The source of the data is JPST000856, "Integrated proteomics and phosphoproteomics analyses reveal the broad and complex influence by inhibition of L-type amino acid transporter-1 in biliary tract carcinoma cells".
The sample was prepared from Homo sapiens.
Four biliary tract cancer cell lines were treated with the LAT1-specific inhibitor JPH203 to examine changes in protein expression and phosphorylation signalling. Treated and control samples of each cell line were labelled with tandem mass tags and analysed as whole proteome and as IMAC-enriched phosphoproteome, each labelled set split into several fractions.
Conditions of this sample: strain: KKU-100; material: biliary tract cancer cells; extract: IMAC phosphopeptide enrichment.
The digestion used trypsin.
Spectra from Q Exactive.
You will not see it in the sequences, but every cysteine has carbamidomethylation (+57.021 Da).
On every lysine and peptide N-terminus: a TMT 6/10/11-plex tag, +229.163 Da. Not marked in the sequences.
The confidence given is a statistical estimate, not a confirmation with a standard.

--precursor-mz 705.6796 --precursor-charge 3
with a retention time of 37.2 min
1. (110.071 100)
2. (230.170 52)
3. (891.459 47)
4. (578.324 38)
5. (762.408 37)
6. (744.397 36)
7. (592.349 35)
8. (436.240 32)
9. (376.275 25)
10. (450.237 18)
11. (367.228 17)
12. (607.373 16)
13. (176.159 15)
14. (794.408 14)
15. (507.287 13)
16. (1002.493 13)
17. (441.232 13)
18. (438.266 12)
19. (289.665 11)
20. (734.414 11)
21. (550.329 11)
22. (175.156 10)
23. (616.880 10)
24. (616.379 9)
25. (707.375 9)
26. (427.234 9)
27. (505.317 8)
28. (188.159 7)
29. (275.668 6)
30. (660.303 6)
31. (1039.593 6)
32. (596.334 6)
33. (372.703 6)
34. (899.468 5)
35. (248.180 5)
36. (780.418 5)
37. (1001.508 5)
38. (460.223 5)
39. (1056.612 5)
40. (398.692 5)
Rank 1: HASAPS(+79.97)HVQPSDSEK
P(correct): 0.65
Runners-up: HAS(+79.97)APSHVQPSDSEK (0.35)
The peaks do not settle the modification site.
Protein match: TBC1 domain family member 4 (TBC1D4, O60343)
Location: 339-353
Observed mass: 2114.017 Da
Peak identities (best match):
* 110.071 = imm H
* 230.170 = cleaved tag
* 289.665 = b4-H2O 2+
* 367.228 = b1
* 376.275 = y1
* 438.266 = b2
* 450.237 = b7-H3PO4 2+
* 505.317 = y2
* 507.287 = b3-H2O
* 578.324 = b4-H2O
* 592.349 = y3
* 596.334 = b4
* 707.375 = y4
* 762.408 = b6-H3PO4
* 794.408 = y5
* 891.459 = y6
* 899.468 = b7-H3PO4
* 1001.508 = y7-H2O
* 1002.493 = y7-NH3